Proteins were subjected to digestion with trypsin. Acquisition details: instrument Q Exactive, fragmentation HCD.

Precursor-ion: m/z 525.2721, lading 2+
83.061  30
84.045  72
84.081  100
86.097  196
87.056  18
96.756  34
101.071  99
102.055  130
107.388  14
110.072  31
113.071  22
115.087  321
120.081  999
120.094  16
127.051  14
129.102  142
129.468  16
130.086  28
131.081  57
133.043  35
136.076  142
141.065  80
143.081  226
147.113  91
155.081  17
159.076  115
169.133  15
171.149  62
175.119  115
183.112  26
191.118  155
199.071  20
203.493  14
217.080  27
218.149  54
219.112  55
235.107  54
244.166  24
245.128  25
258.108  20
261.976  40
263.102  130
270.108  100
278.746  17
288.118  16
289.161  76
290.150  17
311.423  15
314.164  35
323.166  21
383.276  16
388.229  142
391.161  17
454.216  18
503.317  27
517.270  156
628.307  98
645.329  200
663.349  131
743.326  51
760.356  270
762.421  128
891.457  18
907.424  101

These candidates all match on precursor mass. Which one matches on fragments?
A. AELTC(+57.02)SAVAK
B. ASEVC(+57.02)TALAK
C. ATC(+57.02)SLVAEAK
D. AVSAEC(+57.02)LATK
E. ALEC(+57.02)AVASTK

Answer B: ASEVC(+57.02)TALAK.

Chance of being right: 90%
Annotation:
- immonium E-H2O, 84.045
- immonium K-NH3, 84.081
- immonium L/I, 86.097
- immonium E, 102.055
- y1-H2O, 129.102
- y1-NH3, 130.086
- a2, 131.081
- immonium C(cam), 133.043
- b2-H2O, 141.065
- y1, 147.113
- b2, 159.076
- y2, 218.149
- b3-H2O, 270.108
- b3, 288.118
- y5, 503.317
- y6, 663.349
- y7, 762.421
- y8, 891.457
Probably mixed in: AAFDQEVNR, 2+, precursor 525.25. Ions: b2 143.081, y1 175.119, y2 289.161, b3 290.150, y3 388.229, y4 517.270, y5 645.329, y6 760.356, y7 907.424